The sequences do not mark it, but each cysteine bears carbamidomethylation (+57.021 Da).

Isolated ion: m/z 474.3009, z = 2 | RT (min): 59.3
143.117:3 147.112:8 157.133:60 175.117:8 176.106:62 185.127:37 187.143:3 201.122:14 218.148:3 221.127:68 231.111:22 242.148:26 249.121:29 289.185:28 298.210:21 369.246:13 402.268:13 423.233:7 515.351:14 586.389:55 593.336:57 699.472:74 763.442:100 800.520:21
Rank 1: FTLALIAAK
Reliability: confident, 99%
PTMs: none
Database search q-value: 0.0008
Order not shown by the fragments: none
Interpreted peaks:
143.117 3 n/a
147.112 8 y1
157.133 60 internal-LA-CO
175.117 8 n/a
176.106 62 n/a
185.127 37 internal-LA
187.143 3 n/a
201.122 14 y2-NH3
218.148 3 y2
221.127 68 a2
231.111 22 b2-H2O
242.148 26 n/a
249.121 29 b2
289.185 28 y3
298.210 21 internal-LAL
369.246 13 internal-ALIA
402.268 13 y4
423.233 7 n/a
515.351 14 y5
586.389 55 y6
593.336 57 n/a
699.472 74 y7
763.442 100 n/a
800.520 21 y8

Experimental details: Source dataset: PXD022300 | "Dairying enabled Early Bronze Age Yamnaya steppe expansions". The sample: organism: Homo sapiens; material: dental calculus (ancient). Proteins were digested with trypsin. The mass spectrometer used for acquisition was Q Exactive HF.